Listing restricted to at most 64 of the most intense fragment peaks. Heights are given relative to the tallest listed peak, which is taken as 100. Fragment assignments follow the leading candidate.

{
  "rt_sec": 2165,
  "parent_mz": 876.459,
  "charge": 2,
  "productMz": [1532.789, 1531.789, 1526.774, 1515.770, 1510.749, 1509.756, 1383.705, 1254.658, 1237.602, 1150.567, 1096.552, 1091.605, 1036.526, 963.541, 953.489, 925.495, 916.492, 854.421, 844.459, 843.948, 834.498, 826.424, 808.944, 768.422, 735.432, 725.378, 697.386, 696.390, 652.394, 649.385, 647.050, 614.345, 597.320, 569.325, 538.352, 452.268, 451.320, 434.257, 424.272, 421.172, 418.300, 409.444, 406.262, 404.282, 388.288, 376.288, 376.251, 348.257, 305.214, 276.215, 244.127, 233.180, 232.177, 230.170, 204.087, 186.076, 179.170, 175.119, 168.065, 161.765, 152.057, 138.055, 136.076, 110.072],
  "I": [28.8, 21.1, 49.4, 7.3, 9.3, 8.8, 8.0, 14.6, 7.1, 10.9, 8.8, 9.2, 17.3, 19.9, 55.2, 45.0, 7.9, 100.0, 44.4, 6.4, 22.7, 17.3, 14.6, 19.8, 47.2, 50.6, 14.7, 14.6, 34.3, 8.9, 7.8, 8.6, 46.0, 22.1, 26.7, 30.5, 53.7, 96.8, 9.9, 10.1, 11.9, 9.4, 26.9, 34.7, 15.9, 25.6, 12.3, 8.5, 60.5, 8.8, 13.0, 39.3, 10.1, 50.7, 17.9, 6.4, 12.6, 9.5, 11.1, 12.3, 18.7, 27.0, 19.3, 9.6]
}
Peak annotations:
- y1 +K[+304.2071], 451.320
- y2 +S, 538.352
- y3 +N, 652.394
- b1 +[+304.2071]-E, 434.257
- b2 +Y, 597.320
- b3 +Q, 725.378
- b4 +E, 854.421
- b5 +V, 953.489
- y4-CH4SO, 735.432
- y5-CH4SO, 834.498
- y6-CH4SO, 963.541
- y7-CH4SO, 1091.605
- y8-CH4SO, 1254.658
- b6-CH4SO, 1036.526
- b7-CH4SO, 1150.567
- b8-CH4SO, 1237.602
- a1, 406.262
- a2, 569.325
- a3, 697.386
- a4, 826.424
- a5, 925.495
- prec-CH4SO 2+, 844.459
- int(YQE), 421.172
- immonium Y, 136.076
- cleaved tag, 305.214
Shortlist: {"[+304.2071]-EYQEVM[+15.9949]NSK[+304.2071]": 0.99}
Formula: C63[13C]14H124N14[15N]4O25S | Theoretical neutral mass: 1750.9057 Da | Share of listed intensity explained: 58% | Bond coverage: 8 of 8 | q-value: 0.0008 | Observed mass: 1750.903 Da | Residues the ladder does not order: none

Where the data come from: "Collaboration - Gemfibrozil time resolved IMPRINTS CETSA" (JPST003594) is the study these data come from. organism=Homo sapiens. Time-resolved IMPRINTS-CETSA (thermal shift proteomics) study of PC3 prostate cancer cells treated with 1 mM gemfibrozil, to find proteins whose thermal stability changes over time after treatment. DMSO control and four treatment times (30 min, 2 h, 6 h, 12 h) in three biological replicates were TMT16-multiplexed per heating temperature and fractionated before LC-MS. The sample: strain: PC3; fraction: 5. Digestion: trypsin. Acquisition details: instrument Q Exactive, fragmentation HCD.